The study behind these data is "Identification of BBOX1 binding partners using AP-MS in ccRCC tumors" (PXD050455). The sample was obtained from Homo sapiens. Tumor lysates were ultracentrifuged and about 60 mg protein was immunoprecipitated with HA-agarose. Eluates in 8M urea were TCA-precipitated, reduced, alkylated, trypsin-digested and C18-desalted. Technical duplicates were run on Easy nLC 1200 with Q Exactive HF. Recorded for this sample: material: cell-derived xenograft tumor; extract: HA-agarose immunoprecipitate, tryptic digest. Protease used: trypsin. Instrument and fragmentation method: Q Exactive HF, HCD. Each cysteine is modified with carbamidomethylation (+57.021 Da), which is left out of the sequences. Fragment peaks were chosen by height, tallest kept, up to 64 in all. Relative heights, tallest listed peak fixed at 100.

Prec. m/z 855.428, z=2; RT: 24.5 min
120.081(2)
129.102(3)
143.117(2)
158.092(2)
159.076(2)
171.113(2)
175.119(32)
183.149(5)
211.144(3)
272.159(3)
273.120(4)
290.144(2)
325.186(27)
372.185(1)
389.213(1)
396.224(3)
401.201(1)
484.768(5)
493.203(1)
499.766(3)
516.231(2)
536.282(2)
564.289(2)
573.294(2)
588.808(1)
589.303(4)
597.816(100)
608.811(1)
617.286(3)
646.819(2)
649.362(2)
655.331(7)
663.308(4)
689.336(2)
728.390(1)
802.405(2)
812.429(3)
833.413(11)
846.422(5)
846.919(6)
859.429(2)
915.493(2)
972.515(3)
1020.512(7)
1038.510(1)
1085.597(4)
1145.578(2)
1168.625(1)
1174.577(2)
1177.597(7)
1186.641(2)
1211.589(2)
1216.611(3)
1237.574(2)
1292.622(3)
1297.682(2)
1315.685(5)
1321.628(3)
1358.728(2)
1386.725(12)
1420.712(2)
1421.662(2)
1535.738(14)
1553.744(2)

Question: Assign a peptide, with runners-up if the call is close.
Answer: TGLEDPERYLFVDR
Assignment confidence: confident, 99%

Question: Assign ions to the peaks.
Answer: 120.081 -> immonium F, 143.117 -> internal-GL-CO, 158.092 -> y1-NH3, 159.076 -> b2, 171.113 -> internal-GL, 175.119 -> y1, 272.159 -> b3, 273.120 -> y2-NH3, 290.144 -> y2, 372.185 -> y3-NH3, 389.213 -> y3, 401.201 -> b4, 484.768 -> y7²⁺, 516.231 -> b5, 536.282 -> y4, 588.808 -> y9-H2O²⁺, 589.303 -> y9-NH3²⁺, 597.816 -> y9²⁺, 646.819 -> y10-NH3²⁺, 649.362 -> y5, 655.331 -> y10²⁺, 812.429 -> y6, 846.422 -> precursor-H2O²⁺, 846.919 -> precursor-NH3²⁺, 1174.577 -> b10, 1177.597 -> y9-NH3, 1292.622 -> y10-NH3, 1321.628 -> b11, 1420.712 -> b12, 1421.662 -> y11-NH3, 1535.738 -> b13

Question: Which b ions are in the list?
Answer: b2, b3, b4, b5, b10, b11, b12 and b13.

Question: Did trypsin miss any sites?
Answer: 1 found, after R8.

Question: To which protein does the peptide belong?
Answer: Myosin-10 (MYH10, P35580), residues 5 to 18.

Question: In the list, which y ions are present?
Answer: y1, y2, y3, y4, y5, y6, y7, y9 and y10.